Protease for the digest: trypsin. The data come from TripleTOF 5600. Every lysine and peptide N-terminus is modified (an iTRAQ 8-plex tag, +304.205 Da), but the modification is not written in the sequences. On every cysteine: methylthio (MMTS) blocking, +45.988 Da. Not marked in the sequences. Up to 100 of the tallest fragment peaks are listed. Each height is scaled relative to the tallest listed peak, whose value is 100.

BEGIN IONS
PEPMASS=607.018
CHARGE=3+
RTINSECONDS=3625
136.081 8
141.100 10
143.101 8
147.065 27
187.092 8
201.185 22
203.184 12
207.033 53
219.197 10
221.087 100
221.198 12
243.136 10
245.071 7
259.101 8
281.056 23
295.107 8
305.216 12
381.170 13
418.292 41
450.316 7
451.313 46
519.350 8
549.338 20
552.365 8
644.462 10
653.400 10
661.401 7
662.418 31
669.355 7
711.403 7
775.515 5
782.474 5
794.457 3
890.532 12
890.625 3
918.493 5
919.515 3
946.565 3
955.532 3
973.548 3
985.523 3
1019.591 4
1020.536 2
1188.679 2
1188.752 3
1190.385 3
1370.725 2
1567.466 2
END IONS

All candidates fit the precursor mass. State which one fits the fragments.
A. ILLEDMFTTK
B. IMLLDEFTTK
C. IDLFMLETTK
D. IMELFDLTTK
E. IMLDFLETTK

The answer is IMLLDEFTTK, option B.

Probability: 99%
Marked peaks: b1 418.29, y1 451.31, b2 549.34, y2 552.37, b3 662.42, b4 775.52, y4-H2O 782.47, b5 890.53, b6 1019.59